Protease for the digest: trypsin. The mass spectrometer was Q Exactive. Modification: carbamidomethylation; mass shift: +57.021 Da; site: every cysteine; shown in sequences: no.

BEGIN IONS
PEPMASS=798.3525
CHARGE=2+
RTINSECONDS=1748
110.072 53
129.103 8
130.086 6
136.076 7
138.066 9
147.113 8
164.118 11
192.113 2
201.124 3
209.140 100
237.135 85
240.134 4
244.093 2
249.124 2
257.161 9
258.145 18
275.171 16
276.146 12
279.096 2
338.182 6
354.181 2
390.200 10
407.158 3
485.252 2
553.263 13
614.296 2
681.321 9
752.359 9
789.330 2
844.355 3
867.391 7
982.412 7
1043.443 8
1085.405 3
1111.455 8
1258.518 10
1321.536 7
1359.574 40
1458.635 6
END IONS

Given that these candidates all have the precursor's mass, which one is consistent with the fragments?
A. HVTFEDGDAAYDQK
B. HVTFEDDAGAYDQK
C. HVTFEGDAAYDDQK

B
Ion types: b and y; matched: 16 for A, 19 for B and 13 for C.

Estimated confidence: 99%
Ions assigned: y1+ (147.113), y2+ (275.171), y3+ (390.200), y4+ (553.263), y6+ (681.321), y7+ (752.359), y8+ (867.391), y9+ (982.412), y10+ (1111.455), y11+ (1258.518), y12+ (1359.574), y13+ (1458.635), b2+ (237.135), b3+ (338.182), b4+ (485.252), b5+ (614.296), b7+ (844.355), b10+ (1043.443), b12+ (1321.536), y1-H2O+ (129.103), y1-NH3+ (130.086), y2-H2O+ (257.161), y2-NH3+ (258.145), a2+ (209.140), internal-VT (201.124), internal-DQ (244.093), internal-TF (249.124), internal-YD (279.096), internal-YDQ (407.158), imm H (110.072), imm Y (136.076)